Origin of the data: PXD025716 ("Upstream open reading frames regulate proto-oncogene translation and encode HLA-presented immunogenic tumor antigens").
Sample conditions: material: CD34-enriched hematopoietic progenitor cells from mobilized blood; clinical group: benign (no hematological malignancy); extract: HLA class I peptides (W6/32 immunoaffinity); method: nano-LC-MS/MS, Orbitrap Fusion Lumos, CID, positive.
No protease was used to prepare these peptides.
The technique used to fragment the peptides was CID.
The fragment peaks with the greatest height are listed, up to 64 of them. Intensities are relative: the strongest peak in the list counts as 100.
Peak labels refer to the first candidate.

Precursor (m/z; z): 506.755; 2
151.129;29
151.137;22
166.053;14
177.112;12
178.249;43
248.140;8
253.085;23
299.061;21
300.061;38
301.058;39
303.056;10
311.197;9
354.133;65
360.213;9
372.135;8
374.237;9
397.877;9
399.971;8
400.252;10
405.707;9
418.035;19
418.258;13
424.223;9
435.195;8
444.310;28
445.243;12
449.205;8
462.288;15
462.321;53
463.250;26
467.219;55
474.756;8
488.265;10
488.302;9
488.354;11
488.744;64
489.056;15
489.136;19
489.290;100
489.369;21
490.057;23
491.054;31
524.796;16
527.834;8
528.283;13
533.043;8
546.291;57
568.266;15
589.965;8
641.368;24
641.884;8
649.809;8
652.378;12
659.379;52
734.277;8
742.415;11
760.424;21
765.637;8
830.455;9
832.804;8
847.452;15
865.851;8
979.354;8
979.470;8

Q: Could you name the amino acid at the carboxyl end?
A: Methionine, i.e. M.

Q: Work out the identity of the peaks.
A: 166.053: y1 | 253.085: y2 | 354.133: y3 | 467.219: y4 | 568.266: y5 | 445.243: b4 | 546.291: b5 | 659.379: b6 | 760.424: b7 | 847.452: b8 | 449.205: y4-H2O | 528.283: b5-H2O | 641.368: b6-H2O | 742.415: b7-H2O | 474.756: precursor-CH4SO²⁺

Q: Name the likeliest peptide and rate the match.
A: SPFLTITSM[Oxidation] (0.99)

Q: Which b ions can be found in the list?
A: b4, b5, b6, b7 and b8.